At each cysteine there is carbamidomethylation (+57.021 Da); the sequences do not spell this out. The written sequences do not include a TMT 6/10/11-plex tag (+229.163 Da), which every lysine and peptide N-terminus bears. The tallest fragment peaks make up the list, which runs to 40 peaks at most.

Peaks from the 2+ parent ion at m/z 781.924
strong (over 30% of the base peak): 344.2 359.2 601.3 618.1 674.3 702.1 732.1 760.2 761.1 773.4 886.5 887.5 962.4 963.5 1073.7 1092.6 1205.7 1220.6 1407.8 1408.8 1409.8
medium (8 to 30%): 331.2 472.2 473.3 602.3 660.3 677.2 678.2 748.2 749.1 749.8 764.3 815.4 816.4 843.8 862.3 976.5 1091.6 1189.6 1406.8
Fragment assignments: 331.2 is a1; 359.2 is b1; 472.2 is b2; 601.3 is b3; 602.3 is b3 isotope; 660.3 is y6-NH3; 677.2 is y6; 748.2 is y7; 815.4 is b5; 886.5 is b6; 962.4 is y9; 1091.6 is y10
Rank 1: EIETIAWSATGR
Certainty: confident, 99%
Calculated mass: 1561.8303 Da
Source protein: THO complex subunit 3 (PAPYR_6335, A0ABQ8UFN9)
Position in protein: 49-60
Observed mass: 1561.833 Da
Order not fixed by the main ion series: T4-I5, W7-R12

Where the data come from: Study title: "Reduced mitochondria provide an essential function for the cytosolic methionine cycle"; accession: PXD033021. The sample analysed here came from Paratrimastix pyriformis. Conditions of this sample: material: cells; tmt channels: differential centrifugation subcellular fractions (LOPIT). Enzyme used for proteolysis: trypsin. The instrument in this experiment was Orbitrap Fusion; ions were fragmented by CID. Fragment tolerance: 0.5 m/z.